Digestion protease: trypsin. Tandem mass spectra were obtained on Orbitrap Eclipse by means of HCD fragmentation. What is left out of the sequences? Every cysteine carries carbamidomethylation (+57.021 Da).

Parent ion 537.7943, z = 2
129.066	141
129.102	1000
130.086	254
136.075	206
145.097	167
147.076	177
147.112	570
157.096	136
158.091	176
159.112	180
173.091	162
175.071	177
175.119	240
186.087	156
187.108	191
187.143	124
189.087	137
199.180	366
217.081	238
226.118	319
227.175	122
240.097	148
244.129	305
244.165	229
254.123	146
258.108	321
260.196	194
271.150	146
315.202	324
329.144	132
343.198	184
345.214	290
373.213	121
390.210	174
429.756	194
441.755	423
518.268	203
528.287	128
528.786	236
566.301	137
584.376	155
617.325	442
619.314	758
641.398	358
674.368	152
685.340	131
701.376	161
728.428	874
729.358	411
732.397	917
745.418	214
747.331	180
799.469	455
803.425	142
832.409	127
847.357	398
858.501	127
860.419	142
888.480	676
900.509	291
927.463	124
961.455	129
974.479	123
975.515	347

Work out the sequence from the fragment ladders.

The precursor, m/z 537.7943 with charge state 2+, has neutral mass 1073.574 Da.

Here is the y series, read from the C-terminus and starting from water plus a proton (19.018):
y1 175.119: +156.101 = R
y(n) 390.210: +215.091 = a gap consistent with N + T, or Q + S
y(n) 518.268: +128.058 = Q
y(n) 619.314: +101.046 = T
y(n) 732.397: +113.083 = L/I
y(n) 888.480: +156.083 = a gap consistent with R, or G + V
y(n) 975.515: +87.035 = S
What is left from the last y ion to MH+: 99.07 = V

b series from the N-terminal end, starting value H+ (1.007):
b2 187.108: +186.101 = a gap consistent with S + V
b3 244.129: +57.021 = G
b4 343.198: +99.069 = V

Sequence with mass gaps: VSGVLTQ[gap 215.091]R. Any L could be I.

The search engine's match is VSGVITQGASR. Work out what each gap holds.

GAS weighs 215.091, for the gap of 215.091.
Its calculated mass is 1073.583 Da, and the precursor gives 1073.574.

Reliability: high
Assignments: 158.091 y1-NH3+; 159.112 a2+; 175.119 y1+; 187.108 b2+; 226.118 b3-H2O+; 244.129 b3+; 315.202 a4+; 343.198 b4+; 390.210 y4+; 518.268 y5+; 528.786 precursor-H2O++; 619.314 y6+; 732.397 y7+; 888.480 y9+; 975.515 y10+
Likely co-fragmented peptide: SSTASGPQVLK, 2+, precursor 537.79. Ions: 147.112 y1+; 175.071 b2+; 260.196 y2+; 584.376 y5+; 641.398 y6+; 728.428 y7+; 799.469 y8+; 900.509 y9+